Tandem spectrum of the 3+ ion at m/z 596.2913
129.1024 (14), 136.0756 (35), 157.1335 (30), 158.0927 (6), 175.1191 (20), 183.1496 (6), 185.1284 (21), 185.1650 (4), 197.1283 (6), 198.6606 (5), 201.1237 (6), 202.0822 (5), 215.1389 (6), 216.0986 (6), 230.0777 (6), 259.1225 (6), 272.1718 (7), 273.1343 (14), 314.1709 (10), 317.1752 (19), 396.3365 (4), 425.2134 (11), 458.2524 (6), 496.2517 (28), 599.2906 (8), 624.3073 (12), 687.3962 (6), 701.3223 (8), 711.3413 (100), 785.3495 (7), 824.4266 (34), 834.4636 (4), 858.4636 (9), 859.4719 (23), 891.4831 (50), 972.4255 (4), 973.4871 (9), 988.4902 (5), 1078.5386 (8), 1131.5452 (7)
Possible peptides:
- AIEIDNSGYISQASYR - 99%
Formula: C77H119N21O28; Calculated monoisotopic mass: 1785.8533 Da; Error: -0.7 ppm; Matched intensity: 59%; From protein: EF-hand domain-containing protein (A0A5K4FCA5); Location: 306-321
Interpreted peaks:
136.08 Imm-Y
157.13 a2
158.09 y1-NH3
175.12 y1
185.13 b2
201.12 internal IS
202.08 internal NS
216.10 internal SQ
230.08 internal DN
314.17 b3
425.21 y3
496.25 y4
624.31 y5
711.34 y6
824.43 y7
1131.55 y10

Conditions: Organism(s): Schistosoma mansoni. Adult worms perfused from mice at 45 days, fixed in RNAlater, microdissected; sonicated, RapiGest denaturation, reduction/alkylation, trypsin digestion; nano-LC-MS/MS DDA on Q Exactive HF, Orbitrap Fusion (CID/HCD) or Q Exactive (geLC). Recorded for this sample: material: esophageal fragment; time: adult, 45 days after mouse infection. Enzymatic digestion was performed using trypsin.